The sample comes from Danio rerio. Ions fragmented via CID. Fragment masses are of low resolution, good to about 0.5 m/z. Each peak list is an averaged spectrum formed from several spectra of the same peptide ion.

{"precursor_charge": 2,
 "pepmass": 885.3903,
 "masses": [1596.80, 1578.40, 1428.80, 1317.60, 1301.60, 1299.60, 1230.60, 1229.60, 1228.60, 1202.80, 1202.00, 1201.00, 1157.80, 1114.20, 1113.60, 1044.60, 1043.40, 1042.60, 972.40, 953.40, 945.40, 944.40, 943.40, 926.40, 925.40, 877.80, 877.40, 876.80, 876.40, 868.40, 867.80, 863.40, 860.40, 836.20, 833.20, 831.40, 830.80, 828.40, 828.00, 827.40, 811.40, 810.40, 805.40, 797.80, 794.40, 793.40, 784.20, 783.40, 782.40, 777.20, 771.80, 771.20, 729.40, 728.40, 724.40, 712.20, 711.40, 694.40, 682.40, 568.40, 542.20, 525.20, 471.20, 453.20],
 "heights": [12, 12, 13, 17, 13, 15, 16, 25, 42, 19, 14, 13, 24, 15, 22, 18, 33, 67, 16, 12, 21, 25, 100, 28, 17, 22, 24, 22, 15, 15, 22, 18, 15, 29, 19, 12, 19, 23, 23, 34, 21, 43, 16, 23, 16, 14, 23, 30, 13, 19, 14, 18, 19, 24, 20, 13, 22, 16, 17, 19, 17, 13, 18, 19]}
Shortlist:
- NINEAWVC[Carbamidomethyl]TNDMFR, probability 0.99
Formula: C75H112N22O24S2 | Bond coverage: 9 of 13
What each peak is: {"568.40": "y_4", "682.40": "y_5", "783.40": "y_6", "943.40": "y_7", "1042.60": "y_8", "1228.60": "y_9", "1428.80": "y_11", "471.20": "b_4", "542.20": "b_5", "728.40": "b_6", "827.40": "b_7", "1317.60": "b_11", "925.40": "y_7-H2O", "926.40": "y_7-NH3", "525.20": "b_5-NH3", "711.40": "b_6-NH3", "810.40": "b_7-NH3", "453.20": "y_3 or b_4-H2O", "1299.60": "y_10 or b_11-H2O", "876.40": "p-H2O++", "811.40": "b_7-NH3 M+1", "944.40": "y_7 M+1", "1043.40": "y_8 M+1", "1229.60": "y_9 M+1"}